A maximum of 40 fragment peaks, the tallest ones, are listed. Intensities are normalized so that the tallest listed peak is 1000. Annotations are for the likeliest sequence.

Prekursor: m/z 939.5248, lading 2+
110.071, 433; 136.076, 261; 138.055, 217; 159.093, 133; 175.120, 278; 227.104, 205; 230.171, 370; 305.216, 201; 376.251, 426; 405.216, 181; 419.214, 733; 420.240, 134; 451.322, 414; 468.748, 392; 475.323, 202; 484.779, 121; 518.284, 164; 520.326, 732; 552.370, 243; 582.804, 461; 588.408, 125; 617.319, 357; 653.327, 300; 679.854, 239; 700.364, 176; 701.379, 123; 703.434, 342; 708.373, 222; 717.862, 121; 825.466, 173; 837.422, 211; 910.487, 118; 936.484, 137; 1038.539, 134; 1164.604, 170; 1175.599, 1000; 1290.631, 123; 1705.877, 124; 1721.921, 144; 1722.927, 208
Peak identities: {"y1": 175.120, "y4": 520.326, "y7": 910.487, "y8": 1038.539, "y9": 1175.599, "y10": 1290.631, "b1": 376.251, "b2": 475.323, "b3": 588.408, "b4": 703.434, "b6++": 484.779, "b9++": 679.854, "immonium H": 110.071, "intact tag": 305.216}
Ranking:
1. [+304.2071]-AVLDHQQFDFVVR, 0.90
PTMs: a TMTpro tag on the N-terminus
Calculated mass: 1877.0120 Da
Backbone bonds with an ion: 8 of 12
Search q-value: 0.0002
Protein: Myotubularin-related protein 5 (Sbf1, Q6ZPE2)
Species: Mus musculus

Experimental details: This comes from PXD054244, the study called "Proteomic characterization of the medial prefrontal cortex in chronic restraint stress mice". Origin (species): Mus musculus. Experimental condition: material: medial prefrontal cortex. Protease used: trypsin. MS used: Orbitrap Fusion Lumos.